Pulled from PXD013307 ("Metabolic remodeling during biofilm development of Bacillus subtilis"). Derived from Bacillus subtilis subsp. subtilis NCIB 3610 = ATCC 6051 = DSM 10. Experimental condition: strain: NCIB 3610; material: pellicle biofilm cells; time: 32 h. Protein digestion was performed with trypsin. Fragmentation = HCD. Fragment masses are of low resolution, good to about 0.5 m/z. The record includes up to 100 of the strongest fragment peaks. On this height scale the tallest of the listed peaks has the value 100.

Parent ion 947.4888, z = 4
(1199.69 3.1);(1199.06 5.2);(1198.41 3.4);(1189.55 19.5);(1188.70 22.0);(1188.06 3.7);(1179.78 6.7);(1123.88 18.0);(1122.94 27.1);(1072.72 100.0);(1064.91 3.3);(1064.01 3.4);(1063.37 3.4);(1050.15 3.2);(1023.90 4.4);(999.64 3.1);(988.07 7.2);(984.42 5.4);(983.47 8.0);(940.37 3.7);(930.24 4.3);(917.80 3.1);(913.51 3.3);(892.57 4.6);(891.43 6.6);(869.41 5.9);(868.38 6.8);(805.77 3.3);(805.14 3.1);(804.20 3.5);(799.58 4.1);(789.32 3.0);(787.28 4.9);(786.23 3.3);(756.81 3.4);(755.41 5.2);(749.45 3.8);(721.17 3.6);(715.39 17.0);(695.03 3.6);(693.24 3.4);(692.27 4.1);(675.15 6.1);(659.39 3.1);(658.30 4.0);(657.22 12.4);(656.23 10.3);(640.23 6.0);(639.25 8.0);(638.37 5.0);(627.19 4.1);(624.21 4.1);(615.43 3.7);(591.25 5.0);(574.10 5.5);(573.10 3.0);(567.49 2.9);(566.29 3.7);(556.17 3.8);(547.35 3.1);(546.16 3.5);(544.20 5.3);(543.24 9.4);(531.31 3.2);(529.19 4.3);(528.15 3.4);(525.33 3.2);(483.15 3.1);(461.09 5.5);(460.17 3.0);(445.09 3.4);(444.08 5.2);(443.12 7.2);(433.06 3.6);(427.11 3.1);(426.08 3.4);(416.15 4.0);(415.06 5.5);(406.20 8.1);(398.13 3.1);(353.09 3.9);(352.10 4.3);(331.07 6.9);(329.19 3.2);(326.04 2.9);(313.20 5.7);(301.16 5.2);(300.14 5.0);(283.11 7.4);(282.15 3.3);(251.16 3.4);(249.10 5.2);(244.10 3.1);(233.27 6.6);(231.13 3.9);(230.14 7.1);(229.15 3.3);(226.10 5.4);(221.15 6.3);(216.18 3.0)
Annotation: y(4) at 406.20, y(5) +H at 543.24, y(6) +L at 656.23, y(7) +V at 755.41, y(8) +I at 868.38, y(9) +D at 983.47, y(20)+++ at 715.39, y(21)++ +T at 1122.94, y(22)++ +M at 1188.06, b(2) +EN at 244.10, b(4) +GC[Carbamidomethyl] at 461.09, b(5) +L at 574.10, b(6) +T at 675.15, y(6)-NH3 at 639.25, b(5)-H2O at 556.17, b(6)-H2O at 657.22, b(7)-H2O at 804.20, b(6)-H2O isotope at 658.30, y(9) isotope at 984.42
Peptide call: ENGC[Carbamidomethyl]LTFLDNTFMTPALQRPLDLGVDIVLHSATK
Estimated confidence: confident
PTMs: carbamidomethylation on C4
Chemical formula: C167H268N44O52S2
Precursor error: +3.7 ppm
Intensity explained: 24%
Taxon: Bacillus subtilis
Measured neutral mass: 3785.926 Da
Residues the ladder does not order: E1-N2, G3-C4, F7-F12, P15-V25, S31-K34